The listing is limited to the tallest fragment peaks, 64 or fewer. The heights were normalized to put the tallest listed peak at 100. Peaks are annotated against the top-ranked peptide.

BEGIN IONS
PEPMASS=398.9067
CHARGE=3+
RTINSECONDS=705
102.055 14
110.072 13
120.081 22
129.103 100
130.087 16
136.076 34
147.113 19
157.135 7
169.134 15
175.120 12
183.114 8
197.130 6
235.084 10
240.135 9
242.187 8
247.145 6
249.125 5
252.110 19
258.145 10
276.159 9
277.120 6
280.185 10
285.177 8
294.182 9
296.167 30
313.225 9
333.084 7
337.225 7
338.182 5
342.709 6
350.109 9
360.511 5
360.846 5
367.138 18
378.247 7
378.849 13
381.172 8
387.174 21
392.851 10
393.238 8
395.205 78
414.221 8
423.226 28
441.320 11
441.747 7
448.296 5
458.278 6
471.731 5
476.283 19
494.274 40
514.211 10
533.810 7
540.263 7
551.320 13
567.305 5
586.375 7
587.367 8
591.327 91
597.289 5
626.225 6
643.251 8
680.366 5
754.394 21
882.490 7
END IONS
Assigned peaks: 175.120: y1, 338.182: y2, 395.205: y3, 494.274: y4, 591.327: y5, 296.167: y5 2+, 754.394: y6, 882.490: y7, 441.747: y7 2+, 533.810: y9 2+, 313.225: b3, 441.320: b4, 183.114: b2-NH3, 586.375: b5-H2O, 294.182: b5-NH3 2+, 342.709: b6-NH3 2+, 169.134: int PV-CO, 197.130: int PV, 242.187: int IK, 136.076: imm(Y)
Likeliest peptide: KAIKYPVGYR 0.99
Chemical formula: C57H91N15O13
Bonds covered: 8 of 9
Protein match: Coenzyme F420 hydrogenase subunit beta (fruB, Q6LXG6)
Protein positions: 111-120
Order not shown by the fragments: A2-I3
Probable second peptide in the scan: NHDFEKFEK (3+), giving 147.113: y1, 252.110: b2, 276.159: y2, 367.138: b3, 423.226: y3, 551.320: y4, 643.251: b5, 680.366: y5

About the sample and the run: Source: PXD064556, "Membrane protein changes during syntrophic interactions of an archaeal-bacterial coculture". The study's record names Nitratidesulfovibrio vulgaris str. Hildenborough and Methanococcus maripaludis S2. The sample was digested using trypsin. Setup: Orbitrap Exploris 480, HCD.